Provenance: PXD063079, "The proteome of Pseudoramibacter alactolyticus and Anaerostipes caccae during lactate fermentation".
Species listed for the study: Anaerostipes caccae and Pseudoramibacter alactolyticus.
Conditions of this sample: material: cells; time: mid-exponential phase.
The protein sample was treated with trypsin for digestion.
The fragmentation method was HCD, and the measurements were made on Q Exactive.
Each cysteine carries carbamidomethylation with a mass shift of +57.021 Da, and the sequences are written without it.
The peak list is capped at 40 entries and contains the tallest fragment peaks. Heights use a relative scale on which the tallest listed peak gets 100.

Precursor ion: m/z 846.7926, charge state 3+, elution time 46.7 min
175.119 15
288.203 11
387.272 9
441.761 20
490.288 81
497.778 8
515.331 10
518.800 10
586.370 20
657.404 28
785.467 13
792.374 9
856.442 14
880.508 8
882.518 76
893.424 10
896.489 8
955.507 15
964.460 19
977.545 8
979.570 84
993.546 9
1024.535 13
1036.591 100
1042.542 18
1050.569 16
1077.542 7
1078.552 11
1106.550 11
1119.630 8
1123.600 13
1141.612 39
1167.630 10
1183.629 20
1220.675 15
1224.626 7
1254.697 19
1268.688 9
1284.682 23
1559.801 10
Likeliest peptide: LKEELGGEVSVITM(+15.99)GPPQAAQVIR
How sure: 0.99
Modifications: oxidation on M14; Calculated mass: 2537.3523 Da; Explained intensity: 82%; Backbone bonds with an ion: 16 of 23; Protein's organism: Anaerostipes caccae; Stretches of unproven order: L1-E8
Annotated peaks:
m/z 1036.59: y10
m/z 979.57: y9
m/z 490.29: y9²⁺
m/z 882.52: y8
m/z 1141.61: b11
m/z 657.40: y6
m/z 1284.68: y12
m/z 441.76: y8²⁺
m/z 1183.63: y11
m/z 586.37: y5
m/z 1254.70: b12
m/z 1042.54: b10
m/z 955.51: b9
m/z 1220.68: y12-CH4SO
m/z 175.12: y1
m/z 856.44: b8
m/z 785.47: y7
m/z 1024.54: b10-H2O
m/z 1123.60: b11-H2O
m/z 288.20: y2
m/z 515.33: y4
m/z 518.80: y10²⁺
m/z 1559.80: b15
m/z 387.27: y3
m/z 1119.63: y11-CH4SO